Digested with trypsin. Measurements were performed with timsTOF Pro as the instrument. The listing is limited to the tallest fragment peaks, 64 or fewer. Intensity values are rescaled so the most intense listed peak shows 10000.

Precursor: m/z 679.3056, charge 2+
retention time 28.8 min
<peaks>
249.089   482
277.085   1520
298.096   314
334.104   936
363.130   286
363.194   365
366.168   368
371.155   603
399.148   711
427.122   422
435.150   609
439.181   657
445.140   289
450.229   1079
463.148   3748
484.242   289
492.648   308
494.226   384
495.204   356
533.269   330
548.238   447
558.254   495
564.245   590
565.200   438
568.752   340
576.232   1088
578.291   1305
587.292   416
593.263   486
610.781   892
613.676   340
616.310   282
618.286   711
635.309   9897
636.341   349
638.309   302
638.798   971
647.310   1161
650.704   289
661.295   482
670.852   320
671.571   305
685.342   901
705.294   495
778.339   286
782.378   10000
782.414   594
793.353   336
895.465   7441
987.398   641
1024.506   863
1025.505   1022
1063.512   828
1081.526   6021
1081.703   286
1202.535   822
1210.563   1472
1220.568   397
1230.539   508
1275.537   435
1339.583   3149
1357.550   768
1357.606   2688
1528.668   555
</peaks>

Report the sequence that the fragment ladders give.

The precursor is at m/z 679.3056, its charge is 2+, and its neutral mass is 1356.597 Da.

y series | from C-terminus | start H2O + H+ (19.018):
y(n) 363.194: +344.176 = a gap of unknown composition
y(n) 450.229: +87.035 = S
y(n) 578.291: +128.062 = Q
y(n) 635.309: +57.018 = G
y(n) 782.378: +147.069 = F
y(n) 895.465: +113.087 = L/I
y(n) 1024.506: +129.041 = E
y(n) 1081.526: +57.020 = G
y(n) 1210.563: +129.037 = E
Mass difference, last y ion to MH+: 147.04 = M(+15.99)

We read the b series from the N-terminus, starting from a proton (1.007):
b2 277.085: +276.078 = perhaps E + M(+15.99) (order unknown)
b3 334.104: +57.019 = G
b4 463.148: +129.044 = E
b5 576.232: +113.084 = L/I

Partial sequence: M(+15.99)EGELFGQS[gap 344.176]. I and L are not distinguished.

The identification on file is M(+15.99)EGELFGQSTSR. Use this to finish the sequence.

Gap 344.176 -> TSR (344.181)
Peptide mass: 1356.598 Da (calculated).

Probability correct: 99%
Peak assignments:
249.09: a2
277.09: b2
334.10: b3
363.19: y3
399.15: b4-CH4SO
445.14: b4-H2O
450.23: y4
463.15: b4
548.24: a5
576.23: b5
578.29: y5
618.29: y6-NH3
635.31: y6
647.31: prec-CH4SO++
705.29: b6-H2O
782.38: y7
895.47: y8
1024.51: y9
1025.51: y9 iso1
1063.51: y10-H2O
1081.53: y10
1210.56: y11
1357.61: prec